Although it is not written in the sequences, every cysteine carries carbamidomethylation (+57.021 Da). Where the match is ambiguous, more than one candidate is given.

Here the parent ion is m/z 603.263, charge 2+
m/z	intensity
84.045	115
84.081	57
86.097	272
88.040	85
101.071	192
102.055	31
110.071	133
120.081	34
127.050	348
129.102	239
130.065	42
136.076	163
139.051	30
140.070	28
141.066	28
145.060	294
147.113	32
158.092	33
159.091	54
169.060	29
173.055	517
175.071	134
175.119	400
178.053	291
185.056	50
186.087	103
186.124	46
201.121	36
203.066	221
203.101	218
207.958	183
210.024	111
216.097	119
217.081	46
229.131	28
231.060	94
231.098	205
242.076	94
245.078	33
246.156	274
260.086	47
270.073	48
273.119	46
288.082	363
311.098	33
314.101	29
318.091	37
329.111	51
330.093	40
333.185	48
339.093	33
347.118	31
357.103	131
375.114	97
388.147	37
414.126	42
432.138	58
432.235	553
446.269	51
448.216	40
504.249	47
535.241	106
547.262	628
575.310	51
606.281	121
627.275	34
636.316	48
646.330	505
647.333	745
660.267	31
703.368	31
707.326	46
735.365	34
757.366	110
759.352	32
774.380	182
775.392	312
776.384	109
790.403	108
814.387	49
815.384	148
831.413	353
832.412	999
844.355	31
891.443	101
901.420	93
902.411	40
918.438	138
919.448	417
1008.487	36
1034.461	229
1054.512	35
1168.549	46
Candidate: GDDSGQVDWAR, probability 99%
Mods: none
Elemental formula: C49H72N16O20
Theoretical neutral mass: 1204.5109 Da
Bond coverage: 9 of 10
From protein: Dihydrolipoamide dehydrogenase (RAM_10650, A0A9R0U7K6)
Position in protein: 84-94
Observed mass: 1204.511 Da
Order taken from the database: G1-D2
Ion assignments: 84.045 Q-NH3 immonium | 88.040 D immonium | 101.071 Q immonium | 145.060 a_2 | 158.092 y_1-NH3 | 159.091 W immonium | 173.055 b_2 | 175.119 y_1 | 229.131 y_2-NH3 | 246.156 y_2 | 260.086 a_3 | 270.073 b_3-H2O | 273.119 SGQ internal | 288.082 b_3 | 318.091 DDS internal | 347.118 a_4 | 357.103 b_4-H2O | 375.114 b_4 | 388.147 DSGQ internal | 414.126 b_5-H2O | 432.138 b_5 | 432.235 y_3 | 547.262 y_4 | 646.330 y_5 | 757.366 y_6-NH3 | 814.387 y_7-NH3 | 831.413 y_7 | 901.420 y_8-NH3 | 918.438 y_8

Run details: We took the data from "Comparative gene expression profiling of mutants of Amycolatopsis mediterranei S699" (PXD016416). The sample derives from Amycolatopsis mediterranei S699. Proteins were digested with trypsin. MS/MS acquired on Q Exactive.